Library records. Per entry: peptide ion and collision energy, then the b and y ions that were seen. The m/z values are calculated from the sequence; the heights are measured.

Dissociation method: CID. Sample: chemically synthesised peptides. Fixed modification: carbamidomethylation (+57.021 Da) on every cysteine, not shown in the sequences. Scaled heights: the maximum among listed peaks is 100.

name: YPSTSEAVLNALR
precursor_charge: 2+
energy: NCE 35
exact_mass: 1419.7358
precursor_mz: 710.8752
261.123: 9 = b2+
288.203: 6 = y2+
343.221: 1 = y6++
348.155: 7 = b3+
359.240: 10 = y3+
443.261: 1 = y8++
449.203: 5 = b4+
473.283: 35 = y4+
486.777: 1 = y9++
536.235: 4 = b5+
537.301: 6 = y10++
580.817: 3 = y11++
586.367: 75 = y5+
629.344: 100 = y12++
665.278: 10 = b6+
685.436: 50 = y6+
736.315: 7 = b7+
756.473: 51 = y7+
835.383: 16 = b8+
885.515: 37 = y8+
948.467: 8 = b9+
972.547: 66 = y9+
1062.510: 2 = b10+
1073.595: 35 = y10+
1133.547: 3 = b11+
1160.627: 70 = y11+
1246.631: 6 = b12+
1257.680: 6 = y12+

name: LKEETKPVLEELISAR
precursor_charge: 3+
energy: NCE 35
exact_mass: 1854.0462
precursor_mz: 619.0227
175.119: 1 = y1+
186.118: 1 = b3++
242.186: 6 = b2+
246.156: 1 = y2+
280.182: 1 = y5++
333.188: 7 = y3+
365.211: 1 = b6++
371.229: 3 = b3+
409.224: 1 = y7++
413.737: 1 = b7++
446.272: 14 = y4+
463.271: 1 = b8++
465.766: 8 = y8++
500.271: 3 = b4+
515.301: 1 = y9++
519.813: 3 = b9++
559.356: 10 = y5+
563.827: 5 = y10++
584.335: 12 = b10++
601.319: 6 = b5+
627.874: 2 = y11++
648.856: 7 = b11++
678.398: 9 = y12++
688.399: 12 = y6+
705.398: 12 = b12++
729.414: 4 = b6+
742.920: 10 = y13++
761.940: 6 = b13++
805.456: 2 = b14++
807.441: 100 = y14++
817.441: 9 = y7+
840.975: 1 = b15++
871.488: 1 = y15++
925.535: 2 = b8+
930.525: 5 = y8+
1029.594: 1 = y9+
1038.619: 2 = b9+
1126.647: 9 = y10+
1167.662: 1 = b10+
1254.742: 1 = y11+
1296.705: 1 = b11+
1355.789: 1 = y12+
1409.789: 1 = b12+

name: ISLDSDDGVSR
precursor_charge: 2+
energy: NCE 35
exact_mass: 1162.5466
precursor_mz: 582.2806
175.119: 4 = y1+
201.123: 24 = b2+
262.151: 24 = y2+
267.138: 1 = y5++
314.207: 3 = b3+
361.219: 6 = y3+
368.167: 2 = y7++
418.241: 24 = y4+
429.234: 30 = b4+
482.223: 71 = y9++
516.266: 13 = b5+
525.739: 37 = y10++
533.268: 23 = y5+
631.293: 8 = b6+
648.295: 30 = y6+
735.327: 68 = y7+
746.320: 13 = b7+
803.342: 16 = b8+
850.354: 100 = y8+
902.410: 15 = b9+
963.438: 76 = y9+
989.442: 5 = b10+
1050.470: 35 = y10+

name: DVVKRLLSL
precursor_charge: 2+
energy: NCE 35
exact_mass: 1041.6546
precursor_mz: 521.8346
215.103: 29 = b2+
219.134: 14 = y2+
221.637: 1 = b4++
299.687: 1 = b5++
314.171: 7 = b3+
332.218: 2 = y3+
356.229: 4 = b6++
365.253: 9 = y6++
412.771: 13 = b7++
414.787: 100 = y7++
442.266: 13 = b4+
445.302: 1 = y4+
456.287: 24 = b8++
464.321: 71 = y8++
598.367: 16 = b5+
601.403: 31 = y5+
711.451: 11 = b6+
729.498: 48 = y6+
824.535: 22 = b7+
828.567: 35 = y7+
911.567: 2 = b8+
927.635: 1 = y8+

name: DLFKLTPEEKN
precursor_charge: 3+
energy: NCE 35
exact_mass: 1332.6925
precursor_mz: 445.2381
131.081: 1 = y2++
133.061: 1 = y1+
229.118: 23 = b2+
260.124: 1 = y4++
261.156: 2 = y2+
308.650: 50 = y5++
309.186: 14 = b5++
359.710: 11 = b6++
376.187: 2 = b3+
390.198: 4 = y3+
408.237: 3 = b7++
472.758: 2 = b8++
479.764: 9 = y8++
504.282: 1 = b4+
519.241: 3 = y4+
537.279: 1 = b9++
553.298: 100 = y9++
601.327: 2 = b10++
616.294: 16 = y5+
617.366: 7 = b5+
717.341: 1 = y6+
718.413: 17 = b6+
815.466: 1 = b7+
830.425: 1 = y7+
944.509: 1 = b8+
958.520: 1 = y8+
1073.551: 1 = b9+

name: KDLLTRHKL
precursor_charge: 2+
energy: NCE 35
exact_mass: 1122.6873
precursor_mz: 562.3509
235.652: 1 = b4++
244.129: 7 = b2+
260.197: 5 = y2+
277.182: 1 = y4++
286.176: 1 = b5++
327.706: 1 = y5++
357.213: 4 = b3+
364.227: 1 = b6++
384.248: 2 = y6++
397.256: 3 = y3+
432.756: 12 = b7++
440.790: 11 = y7++
470.297: 4 = b4+
496.804: 100 = b8++
498.303: 25 = y8++
553.357: 36 = y4+
571.345: 1 = b5+
654.405: 13 = y5+
727.446: 5 = b6+
767.489: 8 = y6+
864.505: 12 = b7+
880.573: 17 = y7+
992.600: 1 = b8+
995.600: 9 = y8+

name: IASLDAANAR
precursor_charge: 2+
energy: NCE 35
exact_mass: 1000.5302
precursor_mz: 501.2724
175.119: 2 = y1+
185.128: 20 = b2+
246.156: 4 = y2+
272.160: 10 = b3+
309.154: 1 = y6++
360.199: 15 = y3+
365.696: 1 = y7++
385.245: 9 = b4+
409.212: 17 = y8++
431.236: 25 = y4+
444.730: 6 = y9++
571.309: 8 = b6+
617.300: 60 = y6+
642.346: 6 = b7+
730.384: 18 = y7+
756.389: 2 = b8+
817.416: 100 = y8+
827.426: 1 = b9+
888.453: 9 = y9+

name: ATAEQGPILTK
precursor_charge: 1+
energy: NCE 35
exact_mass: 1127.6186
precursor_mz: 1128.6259
361.245: 8 = y3+
373.172: 3 = b4+
474.329: 1 = y4+
501.230: 7 = b5+
558.252: 9 = b6+
571.381: 62 = y5+
628.403: 100 = y6+
655.305: 3 = b7+
756.461: 31 = y7+
768.389: 24 = b8+
881.473: 35 = b9+
885.504: 27 = y8+
956.541: 32 = y9+
982.520: 23 = b10+
1057.589: 6 = y10+

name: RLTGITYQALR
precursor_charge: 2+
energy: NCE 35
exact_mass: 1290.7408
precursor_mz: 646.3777
270.192: 4 = b2+
271.176: 11 = b5++
288.203: 8 = y2+
321.700: 1 = b6++
359.240: 5 = y3+
371.240: 16 = b3+
376.208: 1 = y6++
403.232: 7 = b7++
428.262: 6 = b4+
432.751: 2 = y7++
461.261: 1 = y8++
467.261: 4 = b8++
487.299: 8 = y4+
502.780: 25 = b9++
511.785: 1 = y9++
541.346: 29 = b5+
559.322: 12 = b10++
642.393: 2 = b6+
650.362: 6 = y5+
751.410: 24 = y6+
805.457: 21 = b7+
864.494: 9 = y7+
921.515: 23 = y8+
933.515: 48 = b8+
1004.552: 74 = b9+
1022.563: 56 = y9+
1117.636: 100 = b10+
1135.647: 71 = y10+

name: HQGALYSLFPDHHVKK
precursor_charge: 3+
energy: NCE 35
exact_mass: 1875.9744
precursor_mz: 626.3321
254.137: 1 = b5++
256.171: 1 = y4++
266.125: 11 = b2+
275.208: 7 = y2+
323.146: 1 = b3+
324.701: 22 = y5++
335.669: 1 = b6++
374.276: 7 = y3+
379.185: 2 = b7++
382.214: 1 = y6++
394.183: 3 = b4+
430.741: 25 = y7++
435.727: 3 = b8++
504.275: 17 = y8++
507.267: 7 = b5+
509.261: 6 = b9++
511.335: 12 = y4+
557.788: 7 = b10++
560.817: 5 = y9++
604.333: 9 = y10++
615.301: 21 = b11++
648.394: 11 = y5+
670.331: 11 = b6+
683.831: 7 = b12++
685.864: 4 = y11++
742.406: 7 = y12++
752.360: 20 = b13++
757.363: 16 = b7+
763.421: 5 = y6+
777.925: 3 = y13++
801.894: 42 = b14++
806.436: 97 = y14++
860.474: 79 = y7+
865.942: 38 = b15++
870.447: 100 = b8+
870.465: 100 = y15++
1007.542: 15 = y8+
1017.515: 23 = b9+
1120.626: 2 = y9+
1207.658: 2 = y10+
1229.595: 13 = b11+
1366.654: 1 = b12+
1370.722: 1 = y11+
1483.806: 1 = y12+

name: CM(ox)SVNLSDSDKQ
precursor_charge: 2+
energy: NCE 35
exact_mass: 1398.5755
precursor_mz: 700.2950
275.171: 11 = y2+
308.073: 20 = b2+
340.148: 1 = y6++
390.198: 6 = y3+
395.105: 9 = b3+
453.712: 1 = y8++
477.230: 38 = y4+
494.174: 15 = b4+
503.246: 1 = y9++
546.762: 1 = y10++
592.257: 32 = y5+
608.217: 17 = b5+
620.280: 4 = y11++
627.260: 3 = b11++
679.289: 78 = y6+
721.301: 22 = b6+
792.373: 35 = y7+
808.333: 9 = b7+
906.416: 100 = y8+
923.360: 23 = b8+
1005.485: 17 = y9+
1010.392: 6 = b9+
1092.517: 69 = y10+
1125.419: 31 = b10+
1239.552: 3 = y11+
1253.514: 26 = b11+